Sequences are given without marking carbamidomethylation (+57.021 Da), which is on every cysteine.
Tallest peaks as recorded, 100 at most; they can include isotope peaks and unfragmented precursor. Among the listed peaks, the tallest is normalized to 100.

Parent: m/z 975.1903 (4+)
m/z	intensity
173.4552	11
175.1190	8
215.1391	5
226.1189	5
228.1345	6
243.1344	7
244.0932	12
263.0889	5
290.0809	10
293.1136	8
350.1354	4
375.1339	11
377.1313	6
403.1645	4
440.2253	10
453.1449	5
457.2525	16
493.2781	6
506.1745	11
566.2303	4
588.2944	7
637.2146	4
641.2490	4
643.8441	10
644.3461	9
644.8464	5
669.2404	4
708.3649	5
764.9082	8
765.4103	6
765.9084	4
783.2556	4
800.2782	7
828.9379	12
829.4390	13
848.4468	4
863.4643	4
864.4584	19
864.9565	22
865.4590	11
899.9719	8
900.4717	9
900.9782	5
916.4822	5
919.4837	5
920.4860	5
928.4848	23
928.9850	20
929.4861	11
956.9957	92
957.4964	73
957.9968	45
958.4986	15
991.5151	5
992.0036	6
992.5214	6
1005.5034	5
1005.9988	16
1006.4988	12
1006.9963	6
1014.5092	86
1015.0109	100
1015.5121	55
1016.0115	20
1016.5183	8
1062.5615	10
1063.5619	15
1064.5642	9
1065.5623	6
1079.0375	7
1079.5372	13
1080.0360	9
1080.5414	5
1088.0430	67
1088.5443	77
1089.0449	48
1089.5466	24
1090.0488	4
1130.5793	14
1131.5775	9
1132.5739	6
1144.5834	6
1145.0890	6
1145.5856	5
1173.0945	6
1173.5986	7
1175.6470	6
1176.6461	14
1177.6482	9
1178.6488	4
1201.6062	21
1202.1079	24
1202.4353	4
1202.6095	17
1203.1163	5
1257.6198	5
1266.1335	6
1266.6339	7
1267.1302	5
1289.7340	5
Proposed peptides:
1. MMNEMYLCEYEGGLFN[Deamidated]GGAAQLERPNAFLMPQGR via the M+2 peak (0.90)
PTMs: deamidation on N16 | Formula: C168H255N45O52S5 | Monoisotopic mass: 3894.7296 Da | Matched intensity: 90% | Observed mass: 3896.732 Da (M+2 peak)
Matched peaks:
mz,ion
1015.0109,y19 2+ isotope
956.9957,y18 2+
1014.5092,y19 2+
1088.5443,y20 2+ isotope
957.4964,y18 2+ isotope
1088.0430,y20 2+
1015.5121,y19 2+ 2nd isotope
1089.0449,y20 2+ 2nd isotope
957.9968,y18 2+ 2nd isotope
1202.1079,y23 2+ isotope
1089.5466,y20 2+ 3rd isotope
928.4848,y17 2+
864.9565,y15 2+ isotope
1201.6062,y23 2+
928.9850,y17 2+ isotope
1016.0115,y19 2+ 3rd isotope
864.4584,y15 2+
1202.6095,y23 2+ 2nd isotope
1005.9988,y19-NH3 2+
457.2525,y4
958.4986,y18 2+ 3rd isotope
1130.5793,y10
829.4390,y14 2+ isotope
1079.5372,y20-NH3 2+
1006.4988,y19-NH3 2+ isotope
828.9379,y14 2+
244.0932,NE internal
929.4861,y17 2+ 2nd isotope
865.4590,y15 2+ 2nd isotope
506.1745,b4
375.1339,MNE internal
440.2253,y4-NH3
643.8441,y11 2+
290.0809,CE internal
644.3461,y11 2+ isotope
1131.5775,y10 isotope
900.4717,y16 2+ isotope
1080.0360,y20-NH3 2+ isotope
899.9719,y16 2+
293.1136,EY internal
764.9082,y13 2+
175.1190,y1
1266.6339,y24 2+ isotope
588.2944,y5
1079.0375,y20-H2O 2+
243.1344,LE internal
1173.5986,y22 2+ isotope
800.2782,b6
1006.9963,y19-NH3 2+ 2nd isotope
228.1345,GGL internal
1145.0890,y21 2+ isotope
1173.0945,y22 2+
1144.5834,y21 2+
1266.1335,y24 2+
1132.5739,y10 2nd isotope
377.1313,b3
765.4103,y13 2+ isotope
900.9782,y16 2+ 2nd isotope
919.4837,y8
226.1189,PQ internal
1203.1163,y23 2+ 3rd isotope
644.8464,y11 2+ 2nd isotope
215.1391,LE-CO internal
453.1449,CEY internal
1080.5414,y20-NH3 2+ 2nd isotope
920.4860,y8 isotope
1267.1302,y24 2+ 2nd isotope
1005.5034,y19-H2O 2+
1145.5856,y21 2+ 2nd isotope
1257.6198,y24-NH3 2+
263.0889,b2
708.3649,y12 2+
403.1645,LCE internal
783.2556,b6-NH3
848.4468,y7
637.2146,b5
765.9084,y13 2+ 2nd isotope
350.1354,YEG internal
566.2303,YLCE internal

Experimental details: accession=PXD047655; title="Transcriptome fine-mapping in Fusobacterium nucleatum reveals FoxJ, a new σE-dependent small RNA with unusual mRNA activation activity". The biological material was derived from Fusobacterium nucleatum subsp. nucleatum ATCC 23726. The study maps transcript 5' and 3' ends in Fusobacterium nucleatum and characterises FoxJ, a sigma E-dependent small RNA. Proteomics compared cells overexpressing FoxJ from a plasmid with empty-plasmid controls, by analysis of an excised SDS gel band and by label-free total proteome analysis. Proteins were digested with trypsin. The instrument was Orbitrap Fusion, and the fragmentation method was HCD.